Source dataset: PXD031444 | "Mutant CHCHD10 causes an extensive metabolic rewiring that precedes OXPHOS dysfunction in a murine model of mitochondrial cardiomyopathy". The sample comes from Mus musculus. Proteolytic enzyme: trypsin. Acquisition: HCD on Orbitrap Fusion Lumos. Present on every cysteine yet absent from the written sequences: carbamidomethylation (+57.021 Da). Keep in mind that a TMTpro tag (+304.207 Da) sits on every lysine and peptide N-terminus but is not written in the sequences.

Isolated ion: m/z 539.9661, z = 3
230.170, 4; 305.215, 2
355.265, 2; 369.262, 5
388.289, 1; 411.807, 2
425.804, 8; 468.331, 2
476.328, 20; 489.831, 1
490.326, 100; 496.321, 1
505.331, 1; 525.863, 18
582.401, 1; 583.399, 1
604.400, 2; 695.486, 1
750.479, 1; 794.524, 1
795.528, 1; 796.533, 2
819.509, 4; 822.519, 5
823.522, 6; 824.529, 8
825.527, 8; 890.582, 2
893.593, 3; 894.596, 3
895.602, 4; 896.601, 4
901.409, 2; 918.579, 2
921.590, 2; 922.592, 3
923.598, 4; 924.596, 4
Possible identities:
#1 VTVIPFYMGMR 90%
Modifications: only the fixed ones; Chemical formula: C69[13C]7H121N15[15N]2O17S2; Mass error: +1.3 ppm; Intensity explained: 4%; Backbone bonds with an ion: 3 of 10; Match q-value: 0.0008; Source protein: Polymerase delta-interacting protein 2 (Poldip2, Q91VA6); Protein positions: 243-253
Marked peaks:
901.409  y7
505.331  b2
604.400  b3
796.533  b5-H2O
305.215  cleaved tag